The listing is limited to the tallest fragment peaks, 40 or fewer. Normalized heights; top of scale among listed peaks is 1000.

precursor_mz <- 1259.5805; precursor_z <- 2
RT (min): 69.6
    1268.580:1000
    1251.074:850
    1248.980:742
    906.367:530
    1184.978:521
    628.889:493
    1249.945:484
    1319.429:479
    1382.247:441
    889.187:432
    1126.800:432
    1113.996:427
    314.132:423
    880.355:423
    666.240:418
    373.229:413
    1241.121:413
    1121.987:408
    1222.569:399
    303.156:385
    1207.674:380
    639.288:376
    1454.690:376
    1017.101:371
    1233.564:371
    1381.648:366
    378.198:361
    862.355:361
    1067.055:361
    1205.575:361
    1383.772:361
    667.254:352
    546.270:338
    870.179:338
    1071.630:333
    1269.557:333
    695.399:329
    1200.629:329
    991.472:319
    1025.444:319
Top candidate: no peptide assigned

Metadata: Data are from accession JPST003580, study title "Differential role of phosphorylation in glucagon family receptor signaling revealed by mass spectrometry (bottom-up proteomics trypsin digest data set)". Species: Homo sapiens. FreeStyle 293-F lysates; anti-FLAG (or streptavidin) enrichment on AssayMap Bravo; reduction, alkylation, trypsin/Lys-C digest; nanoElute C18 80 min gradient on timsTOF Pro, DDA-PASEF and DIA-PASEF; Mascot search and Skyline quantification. Conditions of this sample: strain: FreeStyle 293-F; material: cells; treatment: vehicle (DMSO); time: 10 min. The protease here was trypsin.